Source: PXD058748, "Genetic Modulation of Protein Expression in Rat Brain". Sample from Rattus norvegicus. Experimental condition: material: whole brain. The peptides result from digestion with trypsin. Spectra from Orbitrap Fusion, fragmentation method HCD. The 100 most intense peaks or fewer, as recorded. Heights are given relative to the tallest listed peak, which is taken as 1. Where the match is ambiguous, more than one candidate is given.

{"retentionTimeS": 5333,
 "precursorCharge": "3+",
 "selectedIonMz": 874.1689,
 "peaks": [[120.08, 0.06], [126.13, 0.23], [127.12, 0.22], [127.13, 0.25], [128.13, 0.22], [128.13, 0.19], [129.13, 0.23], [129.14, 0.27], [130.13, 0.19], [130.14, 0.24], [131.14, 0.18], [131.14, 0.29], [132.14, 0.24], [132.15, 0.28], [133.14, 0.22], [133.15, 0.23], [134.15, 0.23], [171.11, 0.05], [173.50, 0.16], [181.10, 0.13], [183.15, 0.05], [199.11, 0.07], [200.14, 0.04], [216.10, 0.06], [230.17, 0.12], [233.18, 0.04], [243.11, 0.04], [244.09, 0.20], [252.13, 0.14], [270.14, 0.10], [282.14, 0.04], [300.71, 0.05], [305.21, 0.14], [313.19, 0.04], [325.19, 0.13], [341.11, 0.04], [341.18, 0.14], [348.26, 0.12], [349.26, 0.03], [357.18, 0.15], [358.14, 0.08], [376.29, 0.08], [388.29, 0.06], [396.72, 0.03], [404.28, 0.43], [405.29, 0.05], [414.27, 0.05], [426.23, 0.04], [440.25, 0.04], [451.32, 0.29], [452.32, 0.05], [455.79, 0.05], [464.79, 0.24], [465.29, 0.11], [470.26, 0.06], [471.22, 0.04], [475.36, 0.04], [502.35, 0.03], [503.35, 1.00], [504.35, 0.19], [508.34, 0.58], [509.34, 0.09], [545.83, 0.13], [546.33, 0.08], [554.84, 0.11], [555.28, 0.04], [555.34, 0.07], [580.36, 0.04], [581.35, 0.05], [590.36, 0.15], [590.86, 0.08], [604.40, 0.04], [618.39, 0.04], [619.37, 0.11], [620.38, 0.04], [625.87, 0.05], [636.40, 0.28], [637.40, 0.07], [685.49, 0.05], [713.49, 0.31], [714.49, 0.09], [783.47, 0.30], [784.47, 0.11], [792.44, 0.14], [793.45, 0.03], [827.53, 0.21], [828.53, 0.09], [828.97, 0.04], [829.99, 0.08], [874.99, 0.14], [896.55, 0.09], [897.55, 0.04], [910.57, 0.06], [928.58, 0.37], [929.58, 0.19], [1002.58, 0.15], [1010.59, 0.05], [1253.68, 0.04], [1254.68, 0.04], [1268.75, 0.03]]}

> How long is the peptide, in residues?
The peptide has 19 residues.

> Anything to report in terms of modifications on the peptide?
Yes, modified as follows: a TMTpro tag on the N-terminus and a TMTpro tag on K19.

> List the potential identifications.
[TMTpro]-VVPINTPTAAVDQNLFQGK[TMTpro] [almost certain, 99%]

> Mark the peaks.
{"451.32": "y1", "508.34": "y2", "636.40": "y3", "783.47": "y4", "896.55": "y5", "1010.59": "y6", "1253.68": "y8", "404.28": "b1", "503.35": "b2", "713.49": "b4", "827.53": "b5", "928.58": "b6", "1268.75": "b10", "618.39": "y3-H2O", "619.37": "y3-NH3", "910.57": "b6-H2O", "376.29": "a1", "475.36": "a2", "685.49": "a4", "171.11": "int(AV)", "181.10": "int(TP-H2O)", "199.11": "int(TP)", "216.10": "int(NT)", "243.11": "int(QN)", "244.09": "int(DQ)", "252.13": "int(PTA-H2O)", "270.14": "int(PTA)", "325.19": "int(PIN)", "341.18": "int(PTAA)", "357.18": "int(AAVD)", "358.14": "int(DQN)", "426.23": "int(PINT)", "440.25": "int(PTAAV)", "471.22": "int(DQNL)", "555.28": "int(PTAAVD)", "120.08": "immonium F", "305.21": "intact tag", "126.13": "tag reporter", "127.12": "tag reporter", "127.13": "tag reporter", "128.13": "tag reporter", "128.13": "tag reporter", "129.13": "tag reporter", "129.14": "tag reporter", "130.13": "tag reporter", "130.14": "tag reporter", "131.14": "tag reporter", "131.14": "tag reporter", "132.14": "tag reporter", "132.15": "tag reporter", "133.14": "tag reporter", "133.15": "tag reporter", "134.15": "tag reporter", "405.29": "b1 iso1", "452.32": "y1 iso1", "504.35": "b2 iso1", "509.34": "y2 iso1", "620.38": "y3-NH3 iso1", "637.40": "y3 iso1", "714.49": "b4 iso1", "784.47": "y4 iso1", "828.53": "b5 iso1", "897.55": "y5 iso1", "929.58": "b6 iso1", "1254.68": "y8 iso1"}

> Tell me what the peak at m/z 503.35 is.
At m/z 503.35 the ion is b2, which denotes the first 2 residues (VV), charge 1+.